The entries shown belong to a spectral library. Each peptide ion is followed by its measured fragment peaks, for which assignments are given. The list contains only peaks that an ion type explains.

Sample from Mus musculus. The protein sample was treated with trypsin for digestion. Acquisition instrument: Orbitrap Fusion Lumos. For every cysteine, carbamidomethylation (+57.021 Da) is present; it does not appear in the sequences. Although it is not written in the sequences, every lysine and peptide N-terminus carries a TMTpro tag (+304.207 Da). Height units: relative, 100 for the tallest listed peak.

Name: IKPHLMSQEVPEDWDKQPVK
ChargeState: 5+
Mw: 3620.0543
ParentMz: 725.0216
mz: [101.071, 102.056, 110.072, 159.092, 199.109, 207.125, 216.099, 227.104, 235.119, 305.216, 324.225, 342.131, 345.143, 362.244, 399.939, 418.300, 425.806, 443.619, 451.322, 472.631, 474.333, 515.317, 542.862, 550.391, 558.330, 561.373, 591.353, 599.405, 604.409, 643.238, 647.444, 661.921, 664.924, 699.437, 708.442, 754.963, 757.491, 758.476, 763.469, 772.472, 775.510, 812.475, 836.994, 850.605, 877.003, 886.524, 925.523, 1075.544]
I: [9, 6, 18, 14, 10, 7, 7, 10, 6, 25, 7, 21, 7, 57, 45, 12, 59, 18, 65, 20, 8, 21, 96, 19, 54, 7, 7, 43, 17, 11, 100, 13, 29, 16, 14, 13, 5, 21, 11, 16, 5, 9, 51, 10, 5, 15, 49, 11]
ion: ["Q immonium", "E immonium", "H immonium", "W immonium", "int. PE-CO", "int. PH-CO", "int. SQ", "int. PE", "int. PH", "tag ion", "y3 2+", "int. PED", "int. SQE", "b4 3+", "b5 3+", "b1", "b2 2+", "b6 3+", "y1", "b7 3+", "b3 2+", "b8 3+", "b4 2+", "y2", "b9 3+", "int. KQ", "b10 3+", "b5 2+", "y5 2+", "int. PEDWD", "y3", "y6 2+", "b6 2+", "b7-H2O 2+", "b7 2+", "y7 2+", "y4-H2O", "y4-NH3", "b8-H2O 2+", "b8 2+", "y4", "y8 2+", "b9 2+", "b2", "y9 2+", "b10 2+", "y10 2+", "int. PEDWDK"]
Chance of being right: 99%

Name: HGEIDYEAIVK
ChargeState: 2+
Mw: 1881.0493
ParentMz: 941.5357
mz: [110.072, 305.216, 414.280, 442.274, 451.319, 550.392, 628.340, 734.517, 741.429, 856.454, 1019.517, 1026.619, 1148.556, 1219.614, 1332.672]
I: [26, 62, 41, 53, 100, 66, 72, 30, 34, 66, 27, 38, 58, 64, 26]
ion: ["H immonium", "tag ion", "a1", "b1", "y1", "y2", "b3", "y4", "b4", "b5", "b6", "y6", "b7", "b8", "b9"]
Chance of being right: 99%

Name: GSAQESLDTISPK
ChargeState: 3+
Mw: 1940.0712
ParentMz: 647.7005
mz: [101.072, 102.055, 157.098, 173.129, 185.092, 187.145, 189.087, 199.072, 201.124, 215.140, 217.083, 229.119, 258.110, 274.692, 284.161, 302.174, 305.216, 312.157, 316.152, 318.206, 330.169, 362.238, 431.261, 449.270, 451.322, 492.311, 502.292, 520.308, 548.375, 617.394, 635.409, 748.496, 760.385, 777.408, 836.446, 846.430, 849.531, 864.442, 959.518, 964.562, 977.523, 1092.549, 1175.582]
I: [8, 15, 4, 9, 2, 9, 4, 7, 11, 3, 15, 5, 4, 27, 6, 3, 7, 11, 5, 3, 4, 6, 5, 22, 46, 8, 8, 61, 100, 8, 62, 4, 4, 42, 5, 43, 4, 45, 5, 3, 8, 12, 11]
ion: ["Q immonium", "E immonium", "int. SP-CO", "int. SL-CO", "int. SP", "int. TI-CO", "int. ES-CO", "int. ES-H2O", "int. SL", "int. TI", "int. ES", "int. LD", "int. QE", "y2 2+", "int. TIS-H2O", "int. TIS", "tag ion", "int. ESL-H2O", "int. SLD", "y3 2+", "int. ESL", "b1", "b2-H2O", "b2", "y1", "a3", "b3-H2O", "b3", "y2", "y3-H2O", "y3", "y4", "b5-NH3", "b5", "a6", "b6-H2O", "y5", "b6", "b7-H2O", "y6", "b7", "b8", "b9-H2O"]
Chance of being right: 99%

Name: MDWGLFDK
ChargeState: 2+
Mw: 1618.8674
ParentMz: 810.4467
mz: [120.081, 305.215, 451.322, 551.284, 566.346, 713.420, 794.381]
I: [31, 35, 100, 45, 39, 35, 26]
ion: ["F immonium", "tag ion", "y1", "b2", "y2", "y3", "b4"]
Chance of being right: 99%

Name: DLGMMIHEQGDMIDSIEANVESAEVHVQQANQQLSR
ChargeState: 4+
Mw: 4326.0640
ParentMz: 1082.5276
mz: [102.056, 104.053, 110.072, 175.120, 237.136, 251.153, 267.112, 305.216, 420.244, 551.794, 590.346, 616.307, 654.844, 680.337, 695.364, 704.382, 708.859, 721.389, 745.402, 766.368, 816.439, 824.439, 831.887, 847.935, 852.430, 888.431, 926.480, 944.491, 945.948, 965.518, 980.449, 989.461, 1037.012, 1037.497, 1055.536, 1072.555, 1110.529, 1171.628, 1231.622, 1308.672, 1407.759, 1536.793]
I: [8, 17, 100, 10, 13, 8, 10, 10, 18, 26, 15, 36, 15, 23, 8, 9, 8, 54, 16, 80, 23, 11, 44, 7, 84, 24, 11, 28, 42, 75, 35, 25, 15, 10, 16, 80, 20, 46, 18, 55, 14, 13]
ion: ["E immonium", "M immonium", "H immonium", "y1", "int. VH", "int. IH", "int. HE", "tag ion", "b1", "b7 2+", "b3", "b8 2+", "y11 2+", "b9 2+", "y12-H2O 2+", "y12 2+", "b10 2+", "b4", "y6", "b11 2+", "y7", "a5", "b12 2+", "y15 2+", "b5", "b13 2+", "y8-H2O", "y8", "b14 2+", "b6", "b15-H2O 2+", "b15 2+", "b16-H2O 2+", "b16-NH3 2+", "y9-NH3", "y9", "b17 2+", "y10", "b8", "y11", "y12", "y13"]
Chance of being right: 99%